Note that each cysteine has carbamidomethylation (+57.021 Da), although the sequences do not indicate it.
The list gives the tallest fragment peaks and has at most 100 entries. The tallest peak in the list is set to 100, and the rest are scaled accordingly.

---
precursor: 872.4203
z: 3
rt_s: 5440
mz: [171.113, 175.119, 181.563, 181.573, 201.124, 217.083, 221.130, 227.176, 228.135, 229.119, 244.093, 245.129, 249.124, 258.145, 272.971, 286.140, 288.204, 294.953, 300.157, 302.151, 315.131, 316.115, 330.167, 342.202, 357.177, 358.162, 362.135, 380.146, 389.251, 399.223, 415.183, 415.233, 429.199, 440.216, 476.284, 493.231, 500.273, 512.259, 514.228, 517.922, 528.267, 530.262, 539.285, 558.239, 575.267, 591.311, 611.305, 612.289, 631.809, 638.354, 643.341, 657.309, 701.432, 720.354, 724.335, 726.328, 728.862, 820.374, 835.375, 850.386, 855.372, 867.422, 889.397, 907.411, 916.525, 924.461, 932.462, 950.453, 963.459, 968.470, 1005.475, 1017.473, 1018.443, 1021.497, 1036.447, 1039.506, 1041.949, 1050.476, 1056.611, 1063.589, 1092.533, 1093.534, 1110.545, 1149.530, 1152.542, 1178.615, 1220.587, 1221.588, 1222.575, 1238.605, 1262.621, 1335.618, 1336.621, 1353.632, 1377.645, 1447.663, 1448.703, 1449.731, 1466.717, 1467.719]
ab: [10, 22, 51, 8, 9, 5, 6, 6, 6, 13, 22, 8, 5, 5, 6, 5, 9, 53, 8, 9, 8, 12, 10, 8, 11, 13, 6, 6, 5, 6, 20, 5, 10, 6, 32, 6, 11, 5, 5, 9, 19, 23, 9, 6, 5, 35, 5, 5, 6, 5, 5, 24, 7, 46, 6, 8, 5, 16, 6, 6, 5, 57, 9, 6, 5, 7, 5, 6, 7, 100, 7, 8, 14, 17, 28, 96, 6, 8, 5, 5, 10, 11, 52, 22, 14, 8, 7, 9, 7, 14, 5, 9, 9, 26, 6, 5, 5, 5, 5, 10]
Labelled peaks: 175.119 y1 | 288.204 y2 | 389.251 y3 | 476.284 y4 | 591.311 y5 | 720.354 y6 | 867.422 y7 | 968.470 y8 | 1039.506 y9 | 1110.545 y10 | 1238.605 y11 | 1353.632 y12 | 1466.717 y13 | 171.113 b2 | 300.157 b3 | 415.183 b4 | 528.267 b5 | 657.309 b6 | 820.374 b7 | 907.411 b8 | 1036.447 b9 | 1149.530 b10 | 1262.621 b11 | 1377.645 b12 | 950.453 y8-H2O | 1021.497 y9-H2O | 1092.533 y10-H2O | 1220.587 y11-H2O | 1221.588 y11-NH3 | 1335.618 y12-H2O | 1448.703 y13-H2O | 889.397 b8-H2O | 1018.443 b9-H2O | 500.273 a5 | 201.124 internal-DL-CO | 217.083 internal-SE | 221.130 internal-TF-CO | 227.176 internal-LL | 229.119 internal-DL | 244.093 internal-DQ | 249.124 internal-TF | 315.131 internal-DQA | 316.115 internal-AED | 330.167 internal-SEL | 342.202 internal-LLD | 357.177 internal-LDQ | 358.162 internal-EDL | 362.135 internal-EYS-H2O | 380.146 internal-EYS | 429.199 internal-AEDL | 493.231 internal-LEYS | 1093.534 y10-H2O isotope | 1336.621 y12-H2O isotope
First choice: VAEDLEYSELLDQAATFEDSTLR
Estimated probability: 0.99
Elemental formula: C113H175N27O44
Intensity explained: 70%
Bond coverage: 21 of 22
Protein match: Oxysterol-binding protein homolog 2 (OSH2, Q12451)
Location: 929-951
Organism: Saccharomyces cerevisiae
Residues the ladder does not order: V1-A2

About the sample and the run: Material from Saccharomyces cerevisiae was analysed. The proteins underwent trypsin digestion. Note that the data were acquired on Orbitrap Eclipse with HCD fragmentation.